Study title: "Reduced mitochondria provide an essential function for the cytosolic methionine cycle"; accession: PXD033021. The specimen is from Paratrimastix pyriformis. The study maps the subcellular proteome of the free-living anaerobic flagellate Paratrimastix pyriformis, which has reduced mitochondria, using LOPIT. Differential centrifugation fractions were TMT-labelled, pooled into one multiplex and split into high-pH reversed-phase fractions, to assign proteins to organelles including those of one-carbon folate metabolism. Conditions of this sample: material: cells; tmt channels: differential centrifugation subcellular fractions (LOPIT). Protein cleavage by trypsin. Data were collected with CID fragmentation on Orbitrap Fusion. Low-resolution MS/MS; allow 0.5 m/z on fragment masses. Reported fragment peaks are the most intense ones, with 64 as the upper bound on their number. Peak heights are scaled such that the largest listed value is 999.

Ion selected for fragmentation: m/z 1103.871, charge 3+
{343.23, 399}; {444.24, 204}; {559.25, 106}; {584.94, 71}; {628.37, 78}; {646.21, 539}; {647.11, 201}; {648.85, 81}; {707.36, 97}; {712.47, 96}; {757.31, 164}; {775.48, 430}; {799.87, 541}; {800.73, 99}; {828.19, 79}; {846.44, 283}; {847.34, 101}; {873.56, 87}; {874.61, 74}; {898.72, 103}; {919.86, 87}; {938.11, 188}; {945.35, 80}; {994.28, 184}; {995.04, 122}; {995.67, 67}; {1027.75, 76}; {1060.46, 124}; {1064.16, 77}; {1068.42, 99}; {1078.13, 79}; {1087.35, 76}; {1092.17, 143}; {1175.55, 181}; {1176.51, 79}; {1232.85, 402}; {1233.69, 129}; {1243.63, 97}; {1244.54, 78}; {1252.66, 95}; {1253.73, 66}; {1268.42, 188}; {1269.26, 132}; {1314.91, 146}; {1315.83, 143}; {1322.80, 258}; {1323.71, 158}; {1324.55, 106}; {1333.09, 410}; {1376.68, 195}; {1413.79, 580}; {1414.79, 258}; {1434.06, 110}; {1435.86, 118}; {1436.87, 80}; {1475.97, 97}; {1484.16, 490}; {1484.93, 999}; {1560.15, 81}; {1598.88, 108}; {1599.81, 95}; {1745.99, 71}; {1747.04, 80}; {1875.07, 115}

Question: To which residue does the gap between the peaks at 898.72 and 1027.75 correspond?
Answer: The step is 129.03; glutamate (E) has residue mass 129.04 and matches it.

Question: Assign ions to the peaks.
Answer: 444.24: y4, 559.25: y5 +D, 646.21: y6 +S, 775.48: y7 +E, 846.44: y8 +A, 945.35: y9 +V, 1060.46: y10 +D, 1175.55: y11 +D, 1322.80: y12 +F, 1435.86: y13 +I, 712.47: b4, 898.72: b6 +GE, 1027.75: b7 +E, 1243.63: b9 +DT, 1314.91: b10 +A, 1413.79: b11 +V, 707.36: b11++, 1598.88: b13 +NA, 799.87: b13++, 1745.99: b14 +F, 873.56: b14++, 1875.07: b15 +E, 938.11: b15++, 1068.42: b17++ +IF, 1232.85: b20++ +DDV, 1268.42: b21++ +A, 1333.09: b22++ +E, 1434.06: b24++ +SD, 628.37: y6-H2O, 757.31: y7-H2O, 343.23: y3 or b1, 1484.16: y27++ or b25++, 647.11: y6 M+1, 847.34: y8 M+1, 1176.51: y11 M+1, 1244.54: b9 M+1, 1315.83: b10 M+1, 1323.71: y12 M+1, 1414.79: b11 M+1, 1436.87: y13 M+1, 1599.81: b13 M+1, 1747.04: b14 M+1

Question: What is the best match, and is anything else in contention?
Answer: (+229.16)-LIQQGEEDTAVNAFEIFDDVAESDTPAR [0.99]

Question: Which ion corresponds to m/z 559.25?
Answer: The ion y5 accounts for m/z 559.25: the last 5 residues (DTPAR), charge 1+.

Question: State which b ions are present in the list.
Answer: b4, b6, b7, b9, b10, b11, b13, b14, b15, b17, b20, b21, b22 and b24.

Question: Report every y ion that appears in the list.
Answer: y4, y5, y6, y7, y8, y9, y10, y11, y12 and y13.

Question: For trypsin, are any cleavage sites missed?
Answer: There are none.